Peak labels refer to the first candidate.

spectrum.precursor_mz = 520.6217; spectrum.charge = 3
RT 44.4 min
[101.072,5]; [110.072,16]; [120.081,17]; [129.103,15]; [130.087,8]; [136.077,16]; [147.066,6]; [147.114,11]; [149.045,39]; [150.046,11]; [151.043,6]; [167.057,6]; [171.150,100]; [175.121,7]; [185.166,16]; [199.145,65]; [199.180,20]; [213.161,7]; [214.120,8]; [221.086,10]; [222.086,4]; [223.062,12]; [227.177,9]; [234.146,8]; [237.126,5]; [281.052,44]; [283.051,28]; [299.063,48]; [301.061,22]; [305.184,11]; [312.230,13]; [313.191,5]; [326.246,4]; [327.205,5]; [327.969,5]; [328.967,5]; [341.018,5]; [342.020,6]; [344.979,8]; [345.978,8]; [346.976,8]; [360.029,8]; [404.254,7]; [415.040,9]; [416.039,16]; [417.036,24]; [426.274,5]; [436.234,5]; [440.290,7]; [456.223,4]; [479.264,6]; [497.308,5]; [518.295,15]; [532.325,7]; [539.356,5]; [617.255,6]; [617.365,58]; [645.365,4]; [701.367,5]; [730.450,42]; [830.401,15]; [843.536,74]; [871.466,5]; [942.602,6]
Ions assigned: none made
Candidate: unassigned
Measured neutral mass: 1558.843 Da

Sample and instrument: In terms of species, the sample is from Saccharomyces cerevisiae. The digest was prepared with trypsin. The data were collected using HCD fragmentation.